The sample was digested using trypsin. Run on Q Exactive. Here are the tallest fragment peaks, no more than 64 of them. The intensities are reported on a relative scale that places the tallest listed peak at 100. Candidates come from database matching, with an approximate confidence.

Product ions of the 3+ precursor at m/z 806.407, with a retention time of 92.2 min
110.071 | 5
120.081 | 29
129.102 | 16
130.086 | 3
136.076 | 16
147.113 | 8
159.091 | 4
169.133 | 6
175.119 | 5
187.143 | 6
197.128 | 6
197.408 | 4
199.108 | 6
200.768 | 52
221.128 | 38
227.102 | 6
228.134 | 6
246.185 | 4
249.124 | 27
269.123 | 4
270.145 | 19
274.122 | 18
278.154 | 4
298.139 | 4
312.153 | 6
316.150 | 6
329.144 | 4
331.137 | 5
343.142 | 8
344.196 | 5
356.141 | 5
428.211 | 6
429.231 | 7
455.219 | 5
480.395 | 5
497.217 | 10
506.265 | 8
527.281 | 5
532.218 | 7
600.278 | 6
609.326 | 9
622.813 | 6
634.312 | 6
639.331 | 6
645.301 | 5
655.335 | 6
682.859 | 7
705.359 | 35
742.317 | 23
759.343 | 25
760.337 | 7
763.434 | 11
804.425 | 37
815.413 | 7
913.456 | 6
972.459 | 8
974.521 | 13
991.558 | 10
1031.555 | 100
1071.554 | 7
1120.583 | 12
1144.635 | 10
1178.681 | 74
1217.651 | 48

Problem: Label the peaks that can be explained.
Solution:
129.102  y1-H2O
130.086  y1-NH3
147.113  y1
228.134  int(IGG)
274.122  b2
278.154  y2
329.144  int(AQE)
343.142  b3-H2O
428.211  int(VAQE)
506.265  y4
532.218  b5
634.312  y5
645.301  b6
705.359  y6
742.317  b7-NH3
759.343  b7
804.425  y7
974.521  y9
1031.555  y10
1144.635  y11

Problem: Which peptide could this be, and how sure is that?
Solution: IC[Carbamidomethyl]SGNLNPMNATIGGIVAQEVMK
How sure: 0.99

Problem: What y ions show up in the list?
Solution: y1, y2, y4, y5, y6, y7, y9, y10 and y11.